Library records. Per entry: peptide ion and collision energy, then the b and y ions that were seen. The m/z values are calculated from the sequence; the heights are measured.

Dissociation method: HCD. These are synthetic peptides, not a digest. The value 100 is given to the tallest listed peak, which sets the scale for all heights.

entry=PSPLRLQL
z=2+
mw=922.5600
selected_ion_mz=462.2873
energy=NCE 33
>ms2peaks
mz[132.102]=4 [y1],
mz[185.092]=22 [b2],
mz[370.245]=25 [y6++],
mz[396.740]=1 [b7++],
mz[529.346]=6 [y4],
mz[551.330]=1 [b5],
mz[642.430]=10 [y5],
mz[739.482]=100 [y6],
mz[792.473]=1 [b7],
mz[826.515]=46 [y7]
//

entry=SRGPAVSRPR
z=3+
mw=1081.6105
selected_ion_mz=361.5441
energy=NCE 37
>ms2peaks
mz[175.119]=66 [y1],
mz[199.611]=5 [b4++],
mz[214.640]=5 [y3++],
mz[235.130]=5 [b5++],
mz[244.140]=28 [b2],
mz[258.156]=6 [y4++],
mz[272.172]=63 [y2],
mz[301.162]=69 [b3],
mz[307.690]=6 [y5++],
mz[343.209]=9 [y6++],
mz[391.735]=28 [y7++],
mz[406.230]=10 [b8++],
mz[420.246]=75 [y8++],
mz[469.252]=100 [b5],
mz[515.305]=16 [y4],
mz[568.320]=11 [b6],
mz[614.373]=7 [y5],
mz[685.410]=7 [y6]
//

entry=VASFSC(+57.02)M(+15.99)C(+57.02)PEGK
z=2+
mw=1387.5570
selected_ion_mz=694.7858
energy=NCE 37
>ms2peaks
mz[147.113]=10 [y1],
mz[171.113]=73 [b2],
mz[204.134]=53 [y2],
mz[258.145]=22 [b3],
mz[333.177]=7 [y3],
mz[430.230]=100 [y4],
mz[449.167]=6 [y7++],
mz[492.683]=4 [y8++],
mz[590.260]=36 [y5],
mz[737.296]=14 [y6],
mz[897.326]=14 [y7],
mz[984.358]=32 [y8],
mz[1131.427]=4 [y9],
mz[1218.459]=6 [y10]
//

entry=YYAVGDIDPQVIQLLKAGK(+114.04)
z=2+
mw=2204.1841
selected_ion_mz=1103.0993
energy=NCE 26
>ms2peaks
mz[261.156]=11 [y1],
mz[318.177]=21 [y2],
mz[327.134]=25 [b2],
mz[389.214]=24 [y3],
mz[398.171]=63 [b3],
mz[497.239]=21 [b4],
mz[517.309]=41 [y4],
mz[554.261]=5 [b5],
mz[630.393]=20 [y5],
mz[654.904]=10 [y11++],
mz[669.288]=21 [b6],
mz[712.417]=3 [y12++],
mz[743.477]=20 [y6],
mz[768.959]=1 [y13++],
mz[782.372]=18 [b7],
mz[826.473]=2 [y14++],
mz[854.983]=16 [y15++],
mz[871.536]=25 [y7],
mz[897.399]=48 [b8],
mz[904.517]=26 [y16++],
mz[940.036]=30 [y17++],
mz[944.514]=2 [b17++],
mz[984.620]=35 [y8],
mz[1021.568]=5 [y18++],
mz[1083.688]=9 [y9],
mz[1122.510]=5 [b10],
mz[1211.747]=3 [y10],
mz[1221.579]=12 [b11],
mz[1308.800]=100 [y11],
mz[1334.663]=9 [b12],
mz[1423.827]=40 [y12],
mz[1462.721]=4 [b13],
mz[1536.911]=10 [y13],
mz[1575.805]=3 [b14],
mz[1651.938]=6 [y14],
mz[1688.889]=4 [b15],
mz[1708.959]=24 [y15],
mz[1808.028]=3 [y16],
mz[1816.984]=1 [b16],
mz[1879.065]=2 [y17],
mz[1888.021]=3 [b17]
//

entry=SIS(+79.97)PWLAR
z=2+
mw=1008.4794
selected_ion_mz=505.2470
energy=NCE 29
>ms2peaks
mz[175.119]=10 [y1],
mz[201.123]=26 [b2],
mz[246.156]=16 [y2],
mz[321.690]=28 [y5++],
mz[359.240]=28 [y3],
mz[368.122]=15 [b3],
mz[545.319]=33 [y4],
mz[642.372]=100 [y5],
mz[809.371]=23 [y6]
//

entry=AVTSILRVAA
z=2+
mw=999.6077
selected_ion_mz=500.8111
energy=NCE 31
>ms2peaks
mz[161.092]=13 [y2],
mz[171.113]=42 [b2],
mz[272.160]=10 [b3],
mz[321.719]=4 [y6++],
mz[359.193]=2 [b4],
mz[371.235]=8 [b7++],
mz[415.758]=4 [y8++],
mz[416.262]=16 [y4],
mz[456.287]=9 [b9++],
mz[472.277]=2 [b5],
mz[529.346]=48 [y5],
mz[642.430]=31 [y6],
mz[729.462]=46 [y7],
mz[741.462]=13 [b7],
mz[830.509]=100 [y8],
mz[840.530]=7 [b8]
//

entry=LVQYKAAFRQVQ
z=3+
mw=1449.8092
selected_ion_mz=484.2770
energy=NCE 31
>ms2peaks
mz[147.076]=46 [y1],
mz[213.160]=54 [b2],
mz[246.145]=5 [y2],
mz[341.218]=15 [b3],
mz[504.282]=5 [b4],
mz[530.305]=20 [y4],
mz[539.314]=5 [b9++],
mz[555.806]=41 [y9++],
mz[603.343]=20 [b10++],
mz[619.836]=90 [y10++],
mz[652.877]=5 [b11++],
mz[669.370]=100 [y11++],
mz[677.373]=41 [y5],
mz[748.410]=51 [y6],
mz[819.447]=90 [y7],
mz[947.542]=37 [y8],
mz[1110.605]=12 [y9]
//

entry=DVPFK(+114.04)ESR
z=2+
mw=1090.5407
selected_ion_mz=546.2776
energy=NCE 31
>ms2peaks
mz[215.103]=4 [b2],
mz[262.151]=5 [y2],
mz[390.704]=2 [y5++],
mz[391.194]=3 [y3],
mz[439.230]=100 [y6++],
mz[633.331]=10 [y4],
mz[780.400]=11 [y5],
mz[877.453]=33 [y6]
//